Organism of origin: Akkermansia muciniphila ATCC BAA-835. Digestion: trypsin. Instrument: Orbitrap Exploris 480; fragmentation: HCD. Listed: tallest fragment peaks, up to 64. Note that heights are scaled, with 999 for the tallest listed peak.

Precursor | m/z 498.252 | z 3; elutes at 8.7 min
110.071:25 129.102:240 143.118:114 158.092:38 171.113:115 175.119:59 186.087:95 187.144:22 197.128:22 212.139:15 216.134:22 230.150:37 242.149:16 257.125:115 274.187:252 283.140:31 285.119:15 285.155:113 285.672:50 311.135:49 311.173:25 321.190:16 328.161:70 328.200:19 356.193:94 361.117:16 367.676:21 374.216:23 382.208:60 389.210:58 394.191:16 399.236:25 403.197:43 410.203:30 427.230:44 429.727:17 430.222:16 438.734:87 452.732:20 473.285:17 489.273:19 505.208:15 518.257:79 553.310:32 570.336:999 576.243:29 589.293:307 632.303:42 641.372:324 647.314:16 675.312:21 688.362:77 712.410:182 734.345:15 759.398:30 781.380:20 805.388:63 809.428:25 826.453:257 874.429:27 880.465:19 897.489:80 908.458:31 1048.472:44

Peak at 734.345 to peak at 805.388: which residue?
Difference 71.043, in line with alanine (A) (residue mass 71.037).

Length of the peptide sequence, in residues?
Residue count: 13.

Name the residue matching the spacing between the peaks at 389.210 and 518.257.
Taking the difference yields 129.047, in agreement with glutamate (E), residue mass 129.043.

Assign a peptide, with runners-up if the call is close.
* TKSKC(pam)DAVAEDVR (very likely, 90%)

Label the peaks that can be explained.
y1 at 175.119, y2 at 274.187, y3 at 389.210, y4 at 518.257, y5 at 589.293, y6 at 688.362, y7 at 759.398, y8 at 874.429, y9 at 1048.472, y11++ at 632.303, b2 at 230.150, b6 at 734.345, b6++ at 367.676, b7 at 805.388, b7++ at 403.197, b8++ at 452.732, y1-NH3 at 158.092, b2-H2O at 212.139, b7-H2O++ at 394.191, internal-AVA at 242.149, internal-C(pam)DA at 361.117, internal-SKC(pam)D at 505.208